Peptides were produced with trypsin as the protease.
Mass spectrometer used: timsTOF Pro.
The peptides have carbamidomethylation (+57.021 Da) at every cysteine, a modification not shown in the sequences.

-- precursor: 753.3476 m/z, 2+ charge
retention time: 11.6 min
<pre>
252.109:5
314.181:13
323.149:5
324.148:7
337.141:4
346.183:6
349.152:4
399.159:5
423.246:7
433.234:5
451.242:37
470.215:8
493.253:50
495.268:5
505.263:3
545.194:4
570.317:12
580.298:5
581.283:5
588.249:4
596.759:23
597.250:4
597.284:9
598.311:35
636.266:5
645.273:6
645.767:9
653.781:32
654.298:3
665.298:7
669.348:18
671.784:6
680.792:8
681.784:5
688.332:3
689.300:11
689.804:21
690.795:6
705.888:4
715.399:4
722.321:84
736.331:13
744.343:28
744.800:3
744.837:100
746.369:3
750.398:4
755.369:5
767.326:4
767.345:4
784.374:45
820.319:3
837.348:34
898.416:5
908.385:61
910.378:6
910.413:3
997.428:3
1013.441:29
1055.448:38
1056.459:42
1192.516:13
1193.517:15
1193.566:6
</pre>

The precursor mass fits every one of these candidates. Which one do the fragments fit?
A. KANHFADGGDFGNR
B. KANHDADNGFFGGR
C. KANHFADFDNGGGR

Option A, KANHFADGGDFGNR.

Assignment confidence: very high, 99%
Labelled peaks:
346.183: y3
493.253: y4
665.298: y6
722.321: y7
837.348: y8
908.385: y9
1055.448: y10
1192.516: y11
596.759: y11++
653.781: y12++
689.300: y13++
314.181: b3
451.242: b4
598.311: b5
669.348: b6
784.374: b7
898.416: b9
1013.441: b10
820.319: y8-NH3
588.249: y11-NH3++
645.273: y12-NH3++
680.792: y13-NH3++
433.234: b4-H2O
580.298: b5-H2O
581.283: b5-NH3
767.345: b7-NH3
423.246: a4
570.317: a5
744.343: precursor-H2O++
744.837: precursor-NH3++
252.109: int(NH)
470.215: int(ANHF)
1056.459: y10 iso1
1193.517: y11 iso1